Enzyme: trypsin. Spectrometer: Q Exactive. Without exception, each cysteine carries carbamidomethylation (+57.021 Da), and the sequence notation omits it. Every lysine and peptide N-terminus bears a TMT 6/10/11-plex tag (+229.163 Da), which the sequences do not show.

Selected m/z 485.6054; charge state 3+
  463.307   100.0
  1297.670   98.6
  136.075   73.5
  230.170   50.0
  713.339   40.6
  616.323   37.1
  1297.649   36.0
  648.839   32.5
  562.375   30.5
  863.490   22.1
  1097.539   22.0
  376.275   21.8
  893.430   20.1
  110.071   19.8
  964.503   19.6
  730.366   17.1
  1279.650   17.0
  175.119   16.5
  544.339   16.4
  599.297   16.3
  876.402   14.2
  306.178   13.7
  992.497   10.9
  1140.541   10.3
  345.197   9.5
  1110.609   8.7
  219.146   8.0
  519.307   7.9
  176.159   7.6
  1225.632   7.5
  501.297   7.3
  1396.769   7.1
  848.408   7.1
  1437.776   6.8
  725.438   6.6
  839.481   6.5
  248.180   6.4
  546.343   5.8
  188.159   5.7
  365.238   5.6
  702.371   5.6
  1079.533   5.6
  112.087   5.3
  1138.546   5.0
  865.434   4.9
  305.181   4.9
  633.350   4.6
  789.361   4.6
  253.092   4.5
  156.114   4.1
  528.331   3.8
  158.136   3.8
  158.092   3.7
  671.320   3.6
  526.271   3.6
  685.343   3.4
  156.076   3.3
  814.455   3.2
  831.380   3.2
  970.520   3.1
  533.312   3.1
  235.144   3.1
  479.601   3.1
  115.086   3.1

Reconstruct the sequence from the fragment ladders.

Taking the precursor at m/z 485.6054 with its charge of 3+, we get a neutral mass of 1453.794 Da.

y series, read from the C-terminus, starting from water plus a proton (19.018):
y1 376.275: +357.257 = K(+229.16)
y2 463.307: +87.032 = S
y3 562.375: +99.068 = V
y4 725.438: +163.063 = Y
y5 839.481: +114.043 = N
y7 1110.609: +271.128 = possibly D + R
Step from the last y ion to MH+: 344.19 = D with the terminal +229.16

Start at 1.007 (a proton) and follow the b series from the N-terminus:
b1 345.197: +344.190 = D with the terminal +229.16
b2 501.297: +156.100 = R
b3 616.323: +115.026 = D
b4 730.366: +114.043 = N
b5 893.430: +163.064 = Y
b6 992.497: +99.067 = V
b7 1079.533: +87.036 = S
Remaining mass between the last b ion and MH+ - H2O: 357.26 = K(+229.16)

The peptide assignment is DRDNYVSK, for which the calculated mass is 1453.793 Da.

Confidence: very high, 99%
Annotated peaks: 463.31: y2, 136.08: immonium Y, 230.17: tag ion, 713.34: b4-NH3, 616.32: b3, 562.38: y3, 376.28: y1, 893.43: b5, 964.50: a6, 730.37: b4, 599.30: b3-NH3, 876.40: b5-NH3, 992.50: b6, 345.20: b1, 1110.61: y7, 501.30: b2, 725.44: y4, 839.48: y5, 702.37: a4, 1079.53: b7, 112.09: immonium R-NH3, 865.43: a5, 479.60: precursor-H2O³⁺